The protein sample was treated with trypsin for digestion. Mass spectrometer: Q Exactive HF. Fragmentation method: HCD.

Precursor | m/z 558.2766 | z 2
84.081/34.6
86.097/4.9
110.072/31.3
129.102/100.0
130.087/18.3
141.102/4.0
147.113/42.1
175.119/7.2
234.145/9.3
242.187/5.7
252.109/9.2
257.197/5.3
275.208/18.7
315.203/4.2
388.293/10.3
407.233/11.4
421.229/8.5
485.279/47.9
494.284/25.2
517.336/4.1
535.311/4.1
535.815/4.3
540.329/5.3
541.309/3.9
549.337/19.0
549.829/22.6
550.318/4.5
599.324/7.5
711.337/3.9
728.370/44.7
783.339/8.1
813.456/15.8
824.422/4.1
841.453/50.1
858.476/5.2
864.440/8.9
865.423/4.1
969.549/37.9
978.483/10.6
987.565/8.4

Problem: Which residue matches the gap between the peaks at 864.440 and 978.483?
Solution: The distance between the peaks is 114.043, which fits the residue mass of asparagine (N), 114.043.

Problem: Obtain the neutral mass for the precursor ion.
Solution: Neutral mass = 2 × (m/z − 1.00728) = 1114.539 Da.

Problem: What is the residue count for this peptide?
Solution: 10 residues.

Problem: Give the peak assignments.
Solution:
- y1, 147.113
- y2, 234.145
- y8, 864.440
- y9, 978.483
- b2, 252.109
- b7, 783.339
- y1-H2O, 129.102
- y1-NH3, 130.087
- y3-H2O, 315.203
- imm. K-NH3, 84.081
- imm. H, 110.072

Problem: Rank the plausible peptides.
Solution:
#1 HNTTSQNVSK [high]

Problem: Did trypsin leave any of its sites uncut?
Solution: Count: 0.

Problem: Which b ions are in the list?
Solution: b2 and b7.

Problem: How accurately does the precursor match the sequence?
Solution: Calc. m/z 558.2756, error +1.7 ppm.